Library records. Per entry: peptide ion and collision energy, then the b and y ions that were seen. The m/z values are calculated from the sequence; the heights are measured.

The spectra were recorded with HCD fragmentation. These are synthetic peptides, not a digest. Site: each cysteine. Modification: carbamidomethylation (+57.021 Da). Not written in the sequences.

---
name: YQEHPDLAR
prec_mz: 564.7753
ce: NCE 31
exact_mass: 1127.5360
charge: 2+
mz: [175.1190, 246.1561, 292.1292, 354.6930, 359.2401, 419.2143, 421.1718, 483.2436, 558.2307, 571.3198, 708.3787, 770.3104, 837.4213, 965.4799]
intensity: [80, 30, 300, 210, 170, 80, 130, 140, 180, 999, 330, 70, 490, 30]
label: ["y1", "y2", "b2", "y6^2", "y3", "y7^2", "b3", "y8^2", "b4", "y5", "y6", "b6", "y7", "y8"]

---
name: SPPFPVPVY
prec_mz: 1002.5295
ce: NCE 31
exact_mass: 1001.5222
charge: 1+
mz: [185.0921, 281.1496, 282.1448, 378.2024, 429.2133, 477.2708, 526.2660, 574.3235, 625.3344, 721.3920, 722.3872, 818.4447, 821.4556, 915.4974]
intensity: [220, 30, 280, 999, 370, 40, 170, 230, 549, 40, 20, 80, 60, 230]
label: ["b2", "y2", "b3", "y3", "b4", "y4", "b5", "y5", "b6", "y6", "b7", "y7", "b8", "y8"]

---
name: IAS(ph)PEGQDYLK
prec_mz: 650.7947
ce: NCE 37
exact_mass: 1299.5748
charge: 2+
mz: [147.1128, 185.1284, 260.1969, 352.1268, 423.2602, 475.2349, 538.2871, 578.2222, 666.3457, 723.3672, 852.4098, 949.4625]
intensity: [509, 310, 260, 130, 320, 370, 250, 60, 110, 999, 539, 420]
label: ["y1", "b2", "y2", "b3", "y3", "y8^2", "y4", "b5", "y5", "y6", "y7", "y8"]

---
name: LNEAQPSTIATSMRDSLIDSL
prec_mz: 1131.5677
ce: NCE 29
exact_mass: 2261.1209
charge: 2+
mz: [228.1343, 357.1768, 428.2140, 556.2725, 653.3253, 740.3574, 841.4050, 853.9351, 917.9644, 954.4891, 1025.5262, 1237.6093, 1308.6464, 1421.7305, 1522.7781, 1609.8102, 1706.8629]
intensity: [440, 500, 569, 679, 30, 50, 100, 110, 40, 90, 60, 200, 430, 120, 70, 60, 999]
label: ["b2", "b3", "b4", "b5", "b6", "b7", "b8", "y16^2", "y17^2", "b9", "b10", "y11", "y12", "y13", "y14", "y15", "y16"]